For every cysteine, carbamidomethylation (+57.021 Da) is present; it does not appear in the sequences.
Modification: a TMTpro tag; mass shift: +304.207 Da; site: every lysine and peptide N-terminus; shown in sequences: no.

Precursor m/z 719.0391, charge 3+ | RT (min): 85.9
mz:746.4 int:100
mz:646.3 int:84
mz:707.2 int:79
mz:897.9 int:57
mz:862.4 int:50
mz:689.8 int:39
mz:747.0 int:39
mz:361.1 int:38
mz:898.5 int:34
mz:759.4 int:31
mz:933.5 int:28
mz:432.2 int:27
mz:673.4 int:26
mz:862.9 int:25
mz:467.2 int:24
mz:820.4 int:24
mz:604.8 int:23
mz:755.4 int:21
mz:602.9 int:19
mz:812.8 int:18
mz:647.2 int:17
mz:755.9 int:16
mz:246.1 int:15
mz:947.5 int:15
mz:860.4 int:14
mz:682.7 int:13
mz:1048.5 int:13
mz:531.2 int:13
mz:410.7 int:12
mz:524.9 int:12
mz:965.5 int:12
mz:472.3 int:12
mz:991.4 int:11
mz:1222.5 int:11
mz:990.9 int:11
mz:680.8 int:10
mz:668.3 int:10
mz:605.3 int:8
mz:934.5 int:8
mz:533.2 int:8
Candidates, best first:
* PGTLFIDCSTIDVADAR | 0.99
PTMs: only the fixed ones | Formula: C87[13C]7H152N22[15N]2O31S | Precursor mass error: +0.1 ppm | Bond coverage: 13 of 16 | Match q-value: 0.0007 | Protein's organism: Streptomyces formicae | Observed mass: 2154.095 Da
Labelled peaks: 746.4 = b11-H2O^2; 646.3 = y6; 897.9 = b14^2; 862.4 = b13^2; 689.8 = b10-H2O^2; 361.1 = y3; 759.4 = y7; 933.5 = b6; 432.2 = y4; 673.4 = b4; 820.4 = b5; 604.8 = b8^2; 755.4 = b11^2; 602.9 = y11-H2O^2; 812.8 = b12^2; 647.2 = y6+i; 246.1 = y2; 947.5 = y9; 860.4 = y8; 1048.5 = b7; 531.2 = y5; 410.7 = b5^2; 524.9 = b7^2; 991.4 = b16^2; 1222.5 = y11; 668.3 = y12^2; 934.5 = b6+i

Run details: The sample was prepared from Streptomyces formicae. Biomass from SFM agar (5 days, cellophane) lysed in SDS, chloroform/methanol precipitation, trypsin digestion in SDC, TMT16plex labelling, pooled, high-pH reversed-phase fractionation, LC-MS/MS on Orbitrap Eclipse. Sample conditions: material: whole-cell biomass; medium: SFM agar; time: 5 days growth. The enzyme used for digestion was trypsin. Acquisition: CID on Orbitrap Eclipse. Fragments were measured at unit resolution, so match them within 0.5 m/z.